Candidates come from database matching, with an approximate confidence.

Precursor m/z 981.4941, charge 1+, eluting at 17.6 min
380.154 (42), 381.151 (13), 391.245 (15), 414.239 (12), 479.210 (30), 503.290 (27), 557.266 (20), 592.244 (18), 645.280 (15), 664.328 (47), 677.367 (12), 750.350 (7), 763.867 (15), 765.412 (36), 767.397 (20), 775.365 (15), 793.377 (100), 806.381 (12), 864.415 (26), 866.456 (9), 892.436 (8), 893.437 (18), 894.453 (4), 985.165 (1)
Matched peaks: 380.154: b3, 381.151: b3 iso1, 414.239: VKGE internal, 479.210: b4, 503.290: y5, 664.328: b6, 765.412: y7, 775.365: b7-H2O, 793.377: b7, 892.436: b8, 894.453: y8
Plausible peptides:
- SEYVKGEVA: firm, 99%
Mods: none; Chemical formula: C43H68N10O16; Calculated monoisotopic mass: 980.4815 Da; Mass error: +5.4 ppm; Intensity explained: 64%; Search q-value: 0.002; Precursor neutral mass: 980.487 Da; Residues whose order the peaks leave open: K5-G6

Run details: Source organism: Homo sapiens. The study asks how interferon-alpha changes the HLA class I peptide repertoire presented by pancreatic beta cells, relevant to type 1 diabetes. This dataset holds the validation arm: HLA-I-bound peptides eluted from untreated primary human islet preparations from two non-diabetic donors, each injected twice. Sample details: material: pancreatic islets; clinical group: non-diabetic donor; treatment: none (untreated); extract: HLA class I-bound peptides (W6/32 immunoprecipitation). The experiment did not involve protease digestion of the sample. Mass spectrometer: timsTOF SCP.